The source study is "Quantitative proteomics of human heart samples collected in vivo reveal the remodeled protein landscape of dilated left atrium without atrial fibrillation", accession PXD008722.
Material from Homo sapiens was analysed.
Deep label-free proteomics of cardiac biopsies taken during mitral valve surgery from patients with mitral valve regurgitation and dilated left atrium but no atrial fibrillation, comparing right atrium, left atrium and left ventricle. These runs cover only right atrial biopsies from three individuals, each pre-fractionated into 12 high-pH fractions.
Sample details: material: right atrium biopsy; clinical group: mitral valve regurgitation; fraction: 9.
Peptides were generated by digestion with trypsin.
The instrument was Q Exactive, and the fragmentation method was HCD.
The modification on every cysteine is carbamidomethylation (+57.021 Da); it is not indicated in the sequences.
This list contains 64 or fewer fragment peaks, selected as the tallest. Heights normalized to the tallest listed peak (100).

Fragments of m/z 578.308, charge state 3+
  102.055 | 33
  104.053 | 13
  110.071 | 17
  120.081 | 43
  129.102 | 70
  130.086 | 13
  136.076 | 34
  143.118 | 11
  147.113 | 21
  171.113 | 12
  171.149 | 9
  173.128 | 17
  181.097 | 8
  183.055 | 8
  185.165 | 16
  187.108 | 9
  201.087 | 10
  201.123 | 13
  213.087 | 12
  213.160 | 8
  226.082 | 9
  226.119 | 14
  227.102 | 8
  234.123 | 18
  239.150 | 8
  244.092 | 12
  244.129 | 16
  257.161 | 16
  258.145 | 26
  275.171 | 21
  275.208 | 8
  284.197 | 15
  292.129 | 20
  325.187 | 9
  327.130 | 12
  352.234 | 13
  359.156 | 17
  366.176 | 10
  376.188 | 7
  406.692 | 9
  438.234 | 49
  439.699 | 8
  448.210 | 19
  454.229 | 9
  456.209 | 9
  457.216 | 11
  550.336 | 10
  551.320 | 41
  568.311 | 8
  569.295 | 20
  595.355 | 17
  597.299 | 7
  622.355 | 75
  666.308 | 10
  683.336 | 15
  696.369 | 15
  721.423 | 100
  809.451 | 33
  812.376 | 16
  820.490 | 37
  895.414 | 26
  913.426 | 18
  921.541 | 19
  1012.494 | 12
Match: N(+0.98)KDPLNETVVALYQK (0.99)
Modifications: deamidation on N1
Elemental formula: C77H125N19O26
Calculated monoisotopic mass: 1731.9043 Da
Intensity explained: 77%
From protein: Myosin-6 (MYH6, P13533)
Protein positions: 598-612
Species: Homo sapiens
Measured neutral mass: 1731.902 Da
Fragment ions:
- y6, 721.423
- y5, 622.355
- y1-H2O, 129.102
- y3, 438.234
- y4, 551.320
- y7, 820.490
- immonium Y, 136.076
- immonium E, 102.055
- y14 2+, 809.451
- b8-H2O, 895.414
- y2-NH3, 258.145
- y2, 275.171
- y1, 147.113
- b5, 569.295
- internal YQ, 292.129
- b8-H2O 2+, 448.210
- y8, 921.541
- b8, 913.426
- internal TV-CO, 173.128
- b3, 359.156
- b2, 244.129
- b7, 812.376
- y2-H2O, 257.161
- b6, 683.336
- internal VAL, 284.197
- b2-H2O, 226.119
- internal TV, 201.123
- y1-NH3, 130.086
- internal DP, 213.087
- internal VA, 171.113
- b9, 1012.494
- internal NE, 244.092
- internal VA-CO, 143.118
- b8 2+, 457.216
- b6-NH3, 666.308
- internal NE-H2O, 226.082
- b7 2+, 406.692
- b4, 456.209
- internal PLN, 325.187
- internal PLNE, 454.229
- b2-NH3, 227.102